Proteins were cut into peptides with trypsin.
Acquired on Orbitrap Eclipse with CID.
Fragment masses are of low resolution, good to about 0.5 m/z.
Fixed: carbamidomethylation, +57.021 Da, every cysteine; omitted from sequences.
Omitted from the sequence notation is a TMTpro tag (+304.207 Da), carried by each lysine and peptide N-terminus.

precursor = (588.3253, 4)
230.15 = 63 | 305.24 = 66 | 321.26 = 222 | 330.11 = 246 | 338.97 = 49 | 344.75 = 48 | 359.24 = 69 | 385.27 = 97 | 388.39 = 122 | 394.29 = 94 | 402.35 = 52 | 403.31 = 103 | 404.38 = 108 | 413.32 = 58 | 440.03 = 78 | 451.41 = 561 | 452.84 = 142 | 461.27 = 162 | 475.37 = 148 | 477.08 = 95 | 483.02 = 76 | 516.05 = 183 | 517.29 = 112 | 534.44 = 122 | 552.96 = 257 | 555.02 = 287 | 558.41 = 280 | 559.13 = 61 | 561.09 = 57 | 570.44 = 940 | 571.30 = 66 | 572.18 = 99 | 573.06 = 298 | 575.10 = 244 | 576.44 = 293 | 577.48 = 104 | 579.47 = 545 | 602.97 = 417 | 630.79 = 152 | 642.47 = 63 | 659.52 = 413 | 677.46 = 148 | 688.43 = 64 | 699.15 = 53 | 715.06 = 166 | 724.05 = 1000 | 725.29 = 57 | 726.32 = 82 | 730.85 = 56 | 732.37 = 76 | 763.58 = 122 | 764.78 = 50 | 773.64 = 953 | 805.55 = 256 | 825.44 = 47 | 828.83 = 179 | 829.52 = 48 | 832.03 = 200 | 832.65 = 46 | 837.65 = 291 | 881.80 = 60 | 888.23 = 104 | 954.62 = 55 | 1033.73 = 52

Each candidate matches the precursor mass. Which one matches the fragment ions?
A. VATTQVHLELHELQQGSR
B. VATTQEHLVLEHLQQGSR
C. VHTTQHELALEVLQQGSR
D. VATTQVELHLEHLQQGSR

Choice D, VATTQVELHLEHLQQGSR. Matches among the b and y ions: 23 for A, 23 for B, 12 for C and 30 for D.

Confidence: 99%
Peak identities: [(688.43, "y6+"), (344.75, "y6++"), (825.44, "y7+"), (413.32, "y7++"), (954.62, "y8+"), (534.44, "y9++"), (602.97, "y10++"), (659.52, "y11++"), (724.05, "y12++"), (773.64, "y13++"), (516.05, "y13+++"), (837.65, "y14++"), (888.23, "y15++"), (404.38, "b1+"), (475.37, "b2+"), (576.44, "b3+"), (677.46, "b4+"), (805.55, "b5+"), (1033.73, "b7+"), (642.47, "b9++"), (699.15, "b10++"), (763.58, "b11++"), (832.03, "b12++"), (555.02, "b12+++"), (726.32, "b17+++"), (715.06, "y12-H2O++"), (558.41, "b3-H2O+"), (577.48, "b3+ iso1")]